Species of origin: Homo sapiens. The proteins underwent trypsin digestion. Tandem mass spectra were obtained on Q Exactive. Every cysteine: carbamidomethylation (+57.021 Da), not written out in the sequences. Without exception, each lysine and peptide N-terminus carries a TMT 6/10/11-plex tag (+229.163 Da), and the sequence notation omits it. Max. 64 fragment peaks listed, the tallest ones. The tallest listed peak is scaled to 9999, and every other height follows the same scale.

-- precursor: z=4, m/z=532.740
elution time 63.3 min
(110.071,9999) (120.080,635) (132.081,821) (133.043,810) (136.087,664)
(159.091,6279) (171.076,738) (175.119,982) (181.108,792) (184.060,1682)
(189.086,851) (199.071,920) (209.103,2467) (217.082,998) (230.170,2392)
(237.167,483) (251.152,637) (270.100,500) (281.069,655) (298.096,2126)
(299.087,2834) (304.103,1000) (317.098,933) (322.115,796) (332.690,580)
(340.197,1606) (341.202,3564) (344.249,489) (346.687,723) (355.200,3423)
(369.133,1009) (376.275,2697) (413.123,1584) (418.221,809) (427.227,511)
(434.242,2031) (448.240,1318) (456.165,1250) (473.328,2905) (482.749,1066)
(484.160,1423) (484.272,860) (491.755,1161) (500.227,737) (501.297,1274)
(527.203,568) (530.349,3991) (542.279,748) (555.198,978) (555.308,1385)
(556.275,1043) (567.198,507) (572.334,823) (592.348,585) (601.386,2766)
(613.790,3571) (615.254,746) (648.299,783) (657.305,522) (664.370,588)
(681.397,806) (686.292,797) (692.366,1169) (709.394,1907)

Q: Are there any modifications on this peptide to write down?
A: No, none to report.

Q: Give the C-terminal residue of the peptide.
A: Leucine or isoleucine (L/I).

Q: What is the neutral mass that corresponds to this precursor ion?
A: That works out to 2126.931 Da: (m/z − 1.00728) × 4.

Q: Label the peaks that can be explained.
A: y3 +HAL at 340.20, y4 +C at 500.23, y5 +D at 615.25, y6 +A at 686.29, b2 +RD at 501.30, b2^2 at 251.15, b3 +A at 572.33, b4 +H at 709.39, b4^2 at 355.20, b5^2 +W at 448.24, b6^2 +S at 491.76, b7^2 +E at 556.28, b8^2 +D at 613.79, b9^2 +S at 657.31, b2-NH3 at 484.27, b3-NH3 at 555.31, b4-NH3 at 692.37, b4-NH3^2 at 346.69, b6-H2O^2 at 482.75, b9-H2O^2 at 648.30, a4 at 681.40, int AH-CO at 181.11, int SE-CO at 189.09, int SE-H2O at 199.07, int AH at 209.10, int SE at 217.08, int CH-CO at 270.10, int CH at 298.10, int CHA at 369.13, int DCH at 413.12, int ADCH at 484.16, immonium H at 110.07, immonium C(cam) at 133.04, immonium W at 159.09, tag ion at 230.17

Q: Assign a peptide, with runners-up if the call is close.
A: RDAHWSEDSEADCHAL 99%